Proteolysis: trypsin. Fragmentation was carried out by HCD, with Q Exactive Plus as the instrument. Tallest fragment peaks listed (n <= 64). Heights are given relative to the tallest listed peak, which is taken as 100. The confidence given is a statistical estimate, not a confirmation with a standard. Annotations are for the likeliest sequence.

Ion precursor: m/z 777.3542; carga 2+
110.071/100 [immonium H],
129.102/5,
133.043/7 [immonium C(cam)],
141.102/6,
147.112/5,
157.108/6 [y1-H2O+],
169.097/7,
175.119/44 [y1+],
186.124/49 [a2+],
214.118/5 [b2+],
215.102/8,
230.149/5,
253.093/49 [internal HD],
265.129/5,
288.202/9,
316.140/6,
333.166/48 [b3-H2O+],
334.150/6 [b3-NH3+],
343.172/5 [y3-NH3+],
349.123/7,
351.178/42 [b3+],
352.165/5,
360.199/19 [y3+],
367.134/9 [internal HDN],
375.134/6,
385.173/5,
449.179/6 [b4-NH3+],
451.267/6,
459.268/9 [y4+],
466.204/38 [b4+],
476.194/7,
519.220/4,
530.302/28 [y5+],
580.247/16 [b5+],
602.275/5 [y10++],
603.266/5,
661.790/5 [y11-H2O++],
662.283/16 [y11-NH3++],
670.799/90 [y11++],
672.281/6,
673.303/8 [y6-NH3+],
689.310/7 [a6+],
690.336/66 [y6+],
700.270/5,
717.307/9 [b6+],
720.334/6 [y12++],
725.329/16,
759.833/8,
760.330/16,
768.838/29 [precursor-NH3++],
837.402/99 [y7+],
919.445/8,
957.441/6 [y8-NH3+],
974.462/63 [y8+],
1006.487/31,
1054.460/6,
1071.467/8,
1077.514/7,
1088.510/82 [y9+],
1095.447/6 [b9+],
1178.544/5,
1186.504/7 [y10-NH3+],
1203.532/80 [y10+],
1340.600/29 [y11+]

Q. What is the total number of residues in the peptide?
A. Number of residues: 13.

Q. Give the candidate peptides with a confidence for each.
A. NVHDNHFC[+57.0215]AVNAR [secure]
Probably mixed in: VDC[+57.0215]TASGAENSGSLGK [z=2] - y1+ 147.112, b2+ 215.102, b3+ 375.134, y10+ 919.445, y11+ 1006.487, y12+ 1077.514